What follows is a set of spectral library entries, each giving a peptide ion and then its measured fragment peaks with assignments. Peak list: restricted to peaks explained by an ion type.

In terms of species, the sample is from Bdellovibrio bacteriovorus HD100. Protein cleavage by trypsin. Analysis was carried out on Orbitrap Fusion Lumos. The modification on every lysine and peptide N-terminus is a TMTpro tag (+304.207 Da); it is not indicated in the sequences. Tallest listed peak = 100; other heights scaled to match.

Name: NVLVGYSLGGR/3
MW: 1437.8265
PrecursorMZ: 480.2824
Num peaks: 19
136.075 17 imm. Y
272.134 6 y3-NH3
289.162 12 y3
305.215 9 whole tag
308.124 6 int GYS
385.218 3 y4-NH3
402.245 10 y4
419.257 46 b1
489.278 26 y5
490.330 22 a2
518.326 100 b2
603.416 8 a3
631.409 45 b3
652.340 12 y6
702.484 3 a4
709.361 59 y7
730.476 6 b4
787.498 7 b5
808.428 26 y8
Match confidence: 0.99

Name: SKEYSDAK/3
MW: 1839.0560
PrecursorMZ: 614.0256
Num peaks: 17
305.213 28 whole tag
392.246 18 b1
412.777 7 b2²⁺
451.320 33 y1
477.300 38 b3²⁺
522.357 100 y2
558.829 18 b4²⁺
602.350 14 b5²⁺
608.023 13 prec-H2O³⁺
637.386 22 y3
659.860 83 b6²⁺
695.379 11 b7²⁺
724.416 44 y4
953.587 11 b3
1016.516 23 y6
1116.654 7 b4
1318.718 20 b6
Match confidence: 0.99

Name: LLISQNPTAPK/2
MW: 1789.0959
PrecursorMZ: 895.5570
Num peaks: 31
305.214 9 whole tag
330.139 2 int SQN
390.303 9 a1
418.298 35 b1
451.319 7 y1
503.388 4 a2
531.382 38 b2
548.372 100 y2
616.473 4 a3
619.409 16 y3
644.466 31 b3
713.490 3 b4-H2O
720.455 3 y4
731.499 11 b4
799.500 2 y5-H2O
817.510 29 y5
841.544 4 b5-H2O
859.556 11 b5
931.550 6 y6
945.604 3 a6
946.609 4 a6+i
973.600 22 b6
974.602 24 b6+i
1059.617 2 y7
1060.612 2 y7+i
1146.642 4 y8
1171.694 4 b8
1214.742 2 a9
1224.732 3 b9-H2O
1225.734 3 b9-H2O+i
1242.731 7 b9
Match confidence: 0.99

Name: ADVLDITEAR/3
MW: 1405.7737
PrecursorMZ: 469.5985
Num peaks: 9
246.156 17 y2
305.214 24 whole tag
476.245 46 y4
491.278 100 b2
562.352 9 a3
589.329 39 y5
590.345 71 b3
704.353 51 y6
818.457 19 b5
Match confidence: 0.99

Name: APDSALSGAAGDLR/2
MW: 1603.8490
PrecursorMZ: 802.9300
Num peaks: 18
271.175 5 y2-NH3
288.202 100 y2
305.213 21 whole tag
348.256 24 a1
376.251 71 b1
588.331 15 b3
659.342 4 y7
675.362 4 b4
746.395 24 b5
859.476 12 b6
930.501 7 y10
946.516 8 b7
999.526 4 y11-H2O
1003.536 4 b8
1017.527 50 y11
1074.582 4 b9
1229.609 71 y13
1317.659 17 b12
Match confidence: 0.99

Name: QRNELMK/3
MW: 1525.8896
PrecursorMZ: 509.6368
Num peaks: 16
295.191 11 b2²⁺
305.215 15 whole tag
343.700 8 b3-NH3²⁺
352.213 9 b3²⁺
416.732 24 b4²⁺
433.273 14 b1
451.319 48 y1
473.276 7 b5²⁺
538.796 11 b6²⁺
582.363 30 y2
686.393 100 b3-NH3
815.435 15 b4-NH3
832.461 8 b4
928.519 10 b5-NH3
938.530 11 y5
1076.585 9 b6
Match confidence: 0.99